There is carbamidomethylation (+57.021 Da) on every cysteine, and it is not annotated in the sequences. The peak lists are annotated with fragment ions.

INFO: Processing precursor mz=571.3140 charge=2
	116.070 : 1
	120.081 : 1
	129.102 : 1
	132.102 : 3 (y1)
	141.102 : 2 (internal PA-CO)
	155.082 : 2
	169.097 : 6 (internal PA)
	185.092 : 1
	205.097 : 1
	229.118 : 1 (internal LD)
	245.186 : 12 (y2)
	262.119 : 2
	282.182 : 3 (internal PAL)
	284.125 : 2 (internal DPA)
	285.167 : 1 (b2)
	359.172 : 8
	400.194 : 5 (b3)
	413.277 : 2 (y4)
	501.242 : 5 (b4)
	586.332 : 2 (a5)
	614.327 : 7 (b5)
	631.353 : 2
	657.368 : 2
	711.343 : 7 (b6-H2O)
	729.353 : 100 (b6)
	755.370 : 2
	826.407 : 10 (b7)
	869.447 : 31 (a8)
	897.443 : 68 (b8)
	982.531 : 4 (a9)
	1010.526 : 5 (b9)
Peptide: RQDTLDPALL
Confidence in the match: 99%
Runners-up: nothing close
PTMs: none
Share of listed intensity explained: 92%
Bond coverage: 8 of 9
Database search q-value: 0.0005
Organism: Caenorhabditis elegans
Neutral mass: 1140.613 Da
Termini: one end was not made by the enzyme
Order taken from the database: R1-Q2

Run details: Origin (species): Caenorhabditis elegans. Sample conditions: strain: syp-4::ha(ie29); gfp::cosa-1(meIs8); genotype: HA-tagged SYP-4, GFP-tagged COSA-1; material: meiotic nuclei from germline; time: young adult (48 hours after L1); medium: peptone-enriched nematode growth medium with E. coli OP50; treatment: bait: anti-HA antibody (SYP-4::HA); extract: anti-HA immunoprecipitation, in-gel digestion. Enzyme used for proteolysis: chymotrypsin.